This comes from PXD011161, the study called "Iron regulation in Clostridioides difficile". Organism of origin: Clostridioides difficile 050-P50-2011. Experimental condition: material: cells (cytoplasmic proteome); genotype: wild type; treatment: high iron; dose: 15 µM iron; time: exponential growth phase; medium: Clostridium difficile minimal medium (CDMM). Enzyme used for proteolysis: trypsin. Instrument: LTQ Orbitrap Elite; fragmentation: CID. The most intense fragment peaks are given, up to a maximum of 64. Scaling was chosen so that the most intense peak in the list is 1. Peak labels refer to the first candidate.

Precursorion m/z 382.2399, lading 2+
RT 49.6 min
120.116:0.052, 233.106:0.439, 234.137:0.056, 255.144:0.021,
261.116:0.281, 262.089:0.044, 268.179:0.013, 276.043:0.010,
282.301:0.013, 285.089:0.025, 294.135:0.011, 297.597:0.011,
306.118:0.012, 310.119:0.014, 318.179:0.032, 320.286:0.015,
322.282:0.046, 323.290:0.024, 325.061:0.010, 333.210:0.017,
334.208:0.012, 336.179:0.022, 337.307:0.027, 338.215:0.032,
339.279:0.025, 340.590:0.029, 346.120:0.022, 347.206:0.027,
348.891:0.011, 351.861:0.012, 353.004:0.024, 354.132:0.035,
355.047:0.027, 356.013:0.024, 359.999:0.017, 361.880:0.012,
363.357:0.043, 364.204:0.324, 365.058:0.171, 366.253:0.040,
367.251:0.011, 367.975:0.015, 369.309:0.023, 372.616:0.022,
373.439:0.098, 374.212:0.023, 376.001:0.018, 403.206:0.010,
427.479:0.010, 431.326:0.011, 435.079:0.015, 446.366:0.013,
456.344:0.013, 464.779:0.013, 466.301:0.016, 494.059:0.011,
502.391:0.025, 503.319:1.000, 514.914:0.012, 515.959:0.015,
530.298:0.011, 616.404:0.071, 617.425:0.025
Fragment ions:
  234.137 y2 +SK
  333.210 y3 +V
  503.319 y5 +GL
  616.404 y6 +L
  318.179 b3 +FLG
Interpretation: FLGLVSK
Posterior probability: 0.99
Runners-up: none in contention
Modified residues: none; Molecular formula: C37H62N8O9; Calculated mass: 762.4640 Da; Matched intensity: 33%; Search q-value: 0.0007; Precursor neutral mass: 762.465 Da